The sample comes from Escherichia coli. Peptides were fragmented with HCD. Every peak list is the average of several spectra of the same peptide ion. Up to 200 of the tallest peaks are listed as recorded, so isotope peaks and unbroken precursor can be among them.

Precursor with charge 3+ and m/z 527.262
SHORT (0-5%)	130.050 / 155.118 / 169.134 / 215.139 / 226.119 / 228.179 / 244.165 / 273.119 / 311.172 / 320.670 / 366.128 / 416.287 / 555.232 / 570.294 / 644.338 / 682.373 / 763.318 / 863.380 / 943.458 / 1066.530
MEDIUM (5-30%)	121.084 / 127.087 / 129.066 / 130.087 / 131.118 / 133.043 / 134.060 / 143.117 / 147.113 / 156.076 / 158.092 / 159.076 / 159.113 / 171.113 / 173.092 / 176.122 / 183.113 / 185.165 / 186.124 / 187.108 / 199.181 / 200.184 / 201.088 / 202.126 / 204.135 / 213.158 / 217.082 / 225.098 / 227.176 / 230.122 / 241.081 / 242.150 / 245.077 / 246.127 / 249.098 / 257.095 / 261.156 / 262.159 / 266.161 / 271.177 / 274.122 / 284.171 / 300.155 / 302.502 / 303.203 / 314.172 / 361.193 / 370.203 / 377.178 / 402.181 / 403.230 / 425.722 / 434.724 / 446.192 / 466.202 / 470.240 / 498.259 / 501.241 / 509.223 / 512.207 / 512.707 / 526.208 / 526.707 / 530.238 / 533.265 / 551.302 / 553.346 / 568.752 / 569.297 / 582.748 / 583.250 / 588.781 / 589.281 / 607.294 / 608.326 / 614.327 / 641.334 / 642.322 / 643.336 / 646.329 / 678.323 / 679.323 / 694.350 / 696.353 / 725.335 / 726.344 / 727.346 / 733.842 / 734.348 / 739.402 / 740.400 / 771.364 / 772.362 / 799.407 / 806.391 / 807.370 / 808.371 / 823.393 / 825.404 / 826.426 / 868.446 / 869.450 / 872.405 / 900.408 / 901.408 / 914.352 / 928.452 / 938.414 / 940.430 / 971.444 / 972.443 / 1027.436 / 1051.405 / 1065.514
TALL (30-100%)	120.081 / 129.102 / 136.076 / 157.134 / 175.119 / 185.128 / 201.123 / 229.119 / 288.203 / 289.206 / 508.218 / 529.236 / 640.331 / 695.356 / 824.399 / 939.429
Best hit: IC(+57.02)IQHEMDHLVGK, probability 90%
Molecular formula: C67H110N20O20S2; Calculated monoisotopic mass: 1578.7647 Da; Explained intensity: 15%; Bonds covered: 10 of 12; Source protein: Peptide deformylase (def, P0A6K3); Protein positions: 129-141; Taxon: Escherichia coli
What each peak is: 129.102 y1-H2O | 130.087 y1-NH3 | 133.043 immonium C(cam) | 147.113 y1 | 186.124 y2-H2O | 187.108 y2-NH3 | 204.135 y2 | 246.127 a2 | 274.122 b2 | 303.203 y3 | 416.287 y4 | 533.265 y9++ | 553.346 y5 | 582.748 b9++ | 583.250 b9++ 13C | 588.781 y10-NH3++ | 589.281 y10-NH3++ 13C | 725.335 y12-NH3++ | 733.842 y12++ | 734.348 y12++ 13C | 799.407 y7 | 928.452 y8 | 1027.436 b8 | 1065.514 y9 | 1066.530 y9 13C